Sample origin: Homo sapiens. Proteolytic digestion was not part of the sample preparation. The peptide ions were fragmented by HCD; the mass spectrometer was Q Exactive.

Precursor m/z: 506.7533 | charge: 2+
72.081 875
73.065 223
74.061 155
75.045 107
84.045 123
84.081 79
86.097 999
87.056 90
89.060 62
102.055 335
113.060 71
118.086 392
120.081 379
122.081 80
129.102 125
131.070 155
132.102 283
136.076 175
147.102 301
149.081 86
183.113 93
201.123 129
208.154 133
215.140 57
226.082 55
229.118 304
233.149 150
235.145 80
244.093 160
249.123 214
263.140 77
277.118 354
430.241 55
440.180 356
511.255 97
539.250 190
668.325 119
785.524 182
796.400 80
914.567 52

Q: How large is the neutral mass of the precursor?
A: Subtract 1.00728 from the m/z and multiply the result by 2: 1011.492 Da.

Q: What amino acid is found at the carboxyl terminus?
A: Valine, written V.

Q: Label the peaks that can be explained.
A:
- y1 +V, 118.086
- b2 +FE, 277.118
- b3 +Y, 440.180
- b4 +V, 539.250
- y2-H2O, 229.118
- a2, 249.123
- a4, 511.255
- int NE-H2O, 226.082
- int YV-CO, 235.145
- int NE, 244.093
- int YV, 263.140
- imm. V, 72.081
- imm. E-H2O, 84.045
- imm. L/I, 86.097
- imm. N, 87.056
- imm. E, 102.055
- imm. F, 120.081
- imm. Y, 136.076

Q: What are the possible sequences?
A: FEYVINEV (strong, 90%)

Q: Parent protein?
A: DDB1- and CUL4-associated factor 15 (DCAF15, Q66K64), residues 450 to 457.